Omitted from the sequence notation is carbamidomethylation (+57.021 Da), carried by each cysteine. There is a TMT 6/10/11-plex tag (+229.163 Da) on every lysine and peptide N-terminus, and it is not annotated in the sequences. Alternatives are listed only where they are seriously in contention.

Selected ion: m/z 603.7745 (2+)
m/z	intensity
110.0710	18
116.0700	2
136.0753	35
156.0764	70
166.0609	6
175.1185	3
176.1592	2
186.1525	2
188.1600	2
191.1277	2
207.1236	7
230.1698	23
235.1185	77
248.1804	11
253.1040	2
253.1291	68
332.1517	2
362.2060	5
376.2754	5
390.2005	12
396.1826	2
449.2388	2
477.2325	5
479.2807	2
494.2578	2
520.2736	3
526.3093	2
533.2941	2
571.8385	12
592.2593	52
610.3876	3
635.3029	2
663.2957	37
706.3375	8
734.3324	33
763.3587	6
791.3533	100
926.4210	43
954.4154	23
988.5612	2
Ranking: {"CSDAAGYPH": 0.99}
Mods: only the fixed ones | Chemical formula: C48[13C]4H76N13[15N]O17S | Calculated mass: 1205.5338 Da | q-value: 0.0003 | Source protein: Poly(rC)-binding protein 1 (PCBP1, Q15365) | Taxon: Homo sapiens | Precursor neutral mass: 1205.534 Da | Cleavage: one end was not made by the enzyme | Order taken from the database: none
Annotation:
* 110.0710 = imm. H
* 136.0753 = imm. Y
* 156.0764 = y1
* 230.1698 = whole tag
* 235.1185 = y2-H2O
* 253.1291 = y2
* 362.2060 = a1
* 390.2005 = b1
* 449.2388 = a2
* 477.2325 = b2
* 592.2593 = b3
* 635.3029 = a4
* 663.2957 = b4
* 706.3375 = a5
* 734.3324 = b5
* 763.3587 = a6
* 791.3533 = b6
* 926.4210 = a7
* 954.4154 = b7

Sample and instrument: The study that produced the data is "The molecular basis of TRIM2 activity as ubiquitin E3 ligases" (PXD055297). Organisms in this study: Homo sapiens and Mus musculus. Lysis, reduction/alkylation, SP3 trypsin digestion, TMT isobaric labelling, pooling, offline high pH reversed-phase fractionation; nanoLC C18 with DDA on Orbitrap Fusion Lumos, positive mode. Recorded for this sample: method: TMT isobaric labelling, high pH reversed-phase fractionation, nanoLC-MS/MS DDA; fraction: fraction 3. Enzymatic digestion was performed using trypsin. Precursor fragmentation: HCD.